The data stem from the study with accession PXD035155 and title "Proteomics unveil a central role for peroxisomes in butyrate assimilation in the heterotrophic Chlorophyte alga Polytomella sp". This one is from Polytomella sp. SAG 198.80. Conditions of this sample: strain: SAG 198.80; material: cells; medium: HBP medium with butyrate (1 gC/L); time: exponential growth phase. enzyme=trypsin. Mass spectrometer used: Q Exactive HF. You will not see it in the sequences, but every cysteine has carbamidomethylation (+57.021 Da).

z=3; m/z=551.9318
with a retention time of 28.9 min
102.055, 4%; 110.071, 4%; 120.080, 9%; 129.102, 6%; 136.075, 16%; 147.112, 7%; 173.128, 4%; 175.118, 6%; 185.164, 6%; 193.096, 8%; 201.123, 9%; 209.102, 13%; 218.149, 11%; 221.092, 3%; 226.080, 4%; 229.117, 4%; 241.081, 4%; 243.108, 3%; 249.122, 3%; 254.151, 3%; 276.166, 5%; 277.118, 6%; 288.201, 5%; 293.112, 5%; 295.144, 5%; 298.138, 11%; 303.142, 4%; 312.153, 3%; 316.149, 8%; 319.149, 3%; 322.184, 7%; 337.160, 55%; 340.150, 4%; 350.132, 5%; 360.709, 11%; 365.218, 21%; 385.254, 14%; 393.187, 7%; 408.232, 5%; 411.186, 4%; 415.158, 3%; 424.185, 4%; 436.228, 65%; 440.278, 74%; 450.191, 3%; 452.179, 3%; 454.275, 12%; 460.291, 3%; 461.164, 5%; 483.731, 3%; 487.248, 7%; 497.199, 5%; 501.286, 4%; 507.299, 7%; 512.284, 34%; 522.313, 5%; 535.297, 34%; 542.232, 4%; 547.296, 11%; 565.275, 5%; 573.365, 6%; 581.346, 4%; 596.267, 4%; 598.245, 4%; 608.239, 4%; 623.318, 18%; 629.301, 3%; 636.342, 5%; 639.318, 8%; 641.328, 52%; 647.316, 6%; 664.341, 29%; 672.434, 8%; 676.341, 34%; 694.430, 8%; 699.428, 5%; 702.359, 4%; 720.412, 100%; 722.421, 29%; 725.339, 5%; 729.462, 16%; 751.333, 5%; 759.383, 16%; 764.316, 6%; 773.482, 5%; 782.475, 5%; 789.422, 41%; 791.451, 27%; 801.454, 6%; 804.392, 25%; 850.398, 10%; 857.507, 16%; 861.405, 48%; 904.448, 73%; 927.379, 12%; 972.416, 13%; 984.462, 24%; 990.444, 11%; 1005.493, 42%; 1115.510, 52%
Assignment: AHQVVEEGYEFFAK (near certain)
Mods: none | Theoretical neutral mass: 1652.7835 Da | Precursor mass error: -6.0 ppm | Explained intensity: 37% | Bonds covered: 12 of 13 | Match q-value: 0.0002
Ion assignments: 147.112 (y1) | 218.149 (y2) | 365.218 (y3) | 512.284 (y4) | 641.328 (y5) | 804.392 (y6) | 861.405 (y7) | 990.444 (y8) | 209.102 (b2) | 337.160 (b3) | 436.228 (b4) | 535.297 (b5) | 664.341 (b6) | 850.398 (b8) | 129.102 (y1-H2O) | 201.123 (y2-NH3) | 623.318 (y5-H2O) | 319.149 (b3-H2O) | 647.316 (b6-NH3) | 408.232 (a4) | 507.299 (a5) | 636.342 (a6) | 350.132 (internal-EGY) | 424.185 (internal-EFF) | 497.199 (internal-GYEF) | 102.055 (Imm-E) | 110.071 (Imm-H) | 120.080 (Imm-F) | 136.075 (Imm-Y)